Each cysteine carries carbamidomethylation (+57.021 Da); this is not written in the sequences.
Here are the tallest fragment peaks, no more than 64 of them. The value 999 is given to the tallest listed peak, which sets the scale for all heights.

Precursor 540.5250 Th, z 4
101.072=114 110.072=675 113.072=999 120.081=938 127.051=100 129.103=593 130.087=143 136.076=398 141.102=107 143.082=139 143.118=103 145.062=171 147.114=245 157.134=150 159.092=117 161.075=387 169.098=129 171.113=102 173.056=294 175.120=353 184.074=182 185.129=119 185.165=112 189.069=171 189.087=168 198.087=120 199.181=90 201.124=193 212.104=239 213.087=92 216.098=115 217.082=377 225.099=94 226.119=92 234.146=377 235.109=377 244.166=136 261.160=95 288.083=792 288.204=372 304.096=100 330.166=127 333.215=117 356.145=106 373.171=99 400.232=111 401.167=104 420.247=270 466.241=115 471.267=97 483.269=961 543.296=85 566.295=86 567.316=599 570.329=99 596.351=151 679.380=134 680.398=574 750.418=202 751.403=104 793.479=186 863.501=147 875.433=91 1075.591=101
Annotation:
* 101.072 = imm. Q
* 110.072 = imm. H
* 120.081 = imm. F
* 161.075 = a2
* 175.120 = y1
* 189.069 = b2
* 304.096 = b3
* 466.241 = y4-NH3
* 483.269 = y4
* 596.351 = y5
* 1075.591 = y9
Candidates:
1. GMDFPNVSHVIQTHIPPNR: very likely, 90%
Modified residues: none | Elemental formula: C95H147N29O27S | Calculated mass: 2158.0742 Da | Matched intensity: 27% | Backbone bonds with an ion: 6 of 18 | Protein match: ATP-dependent RNA helicase cyt-19, mitochondrial (cyt-19, Q1K8F7) | Taxon: Neurospora crassa | Precursor neutral mass: 2158.071 Da

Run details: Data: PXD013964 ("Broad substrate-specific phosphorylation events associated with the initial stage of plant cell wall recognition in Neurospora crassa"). The sample originates from Neurospora crassa. Experimental condition: strain: FGSC 2489; genotype: wild type; medium: Vogel's salts, pre-grown on 2% sucrose; treatment: D-xylose; dose: 2 mM; time: 2 minute. The proteins were cleaved with trypsin. Acquired on Q Exactive.